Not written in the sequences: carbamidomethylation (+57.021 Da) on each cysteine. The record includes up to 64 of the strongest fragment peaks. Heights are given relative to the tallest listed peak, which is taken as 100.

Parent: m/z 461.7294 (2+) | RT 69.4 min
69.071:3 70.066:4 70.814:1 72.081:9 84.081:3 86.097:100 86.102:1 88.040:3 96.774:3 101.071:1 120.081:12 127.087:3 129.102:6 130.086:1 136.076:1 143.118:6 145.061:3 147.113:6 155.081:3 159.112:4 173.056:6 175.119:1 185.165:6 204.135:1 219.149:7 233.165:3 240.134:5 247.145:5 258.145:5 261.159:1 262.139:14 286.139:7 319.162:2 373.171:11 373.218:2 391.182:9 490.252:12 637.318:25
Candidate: DGIFVEDK
Conf.: 99%
Modified residues: none; Formula: C41H63N9O15; Calculated monoisotopic mass: 921.4444 Da; Precursor mass error: -0.1 ppm; Bond coverage: 6 of 7; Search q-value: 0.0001; Taxon: Escherichia coli
Assigned peaks:
69.071 3 none
70.066 4 none
70.814 1 none
72.081 9 imm. V
84.081 3 imm. K-NH3
86.097 100 imm. L/I
86.102 1 none
88.040 3 a1
96.774 3 none
101.071 1 none
120.081 12 imm. F
127.087 3 none
129.102 6 y1-H2O
130.086 1 y1-NH3
136.076 1 none
143.118 6 none
145.061 3 a2
147.113 6 y1
155.081 3 none
159.112 4 none
173.056 6 b2
175.119 1 none
185.165 6 none
204.135 1 none
219.149 7 int. FV-CO
233.165 3 int. IF-CO
240.134 5 none
247.145 5 int. FV
258.145 5 a3
261.159 1 int. IF
262.139 14 y2
286.139 7 b3
319.162 2 y5^2
373.171 11 y3-H2O
373.218 2 none
391.182 9 y3
490.252 12 y4
637.318 25 y5

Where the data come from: The study's record names Escherichia coli and Bacillus subtilis subsp. subtilis 6051-HGW. Experimental condition: strain: K12; material: cells; medium: M9 minimal medium with glucose; treatment: glucose-2-13C labeling; dose: 0% 13C2 glucose (natural abundance). The peptides result from digestion with trypsin. Instrument: Q Exactive Plus; fragmentation: HCD.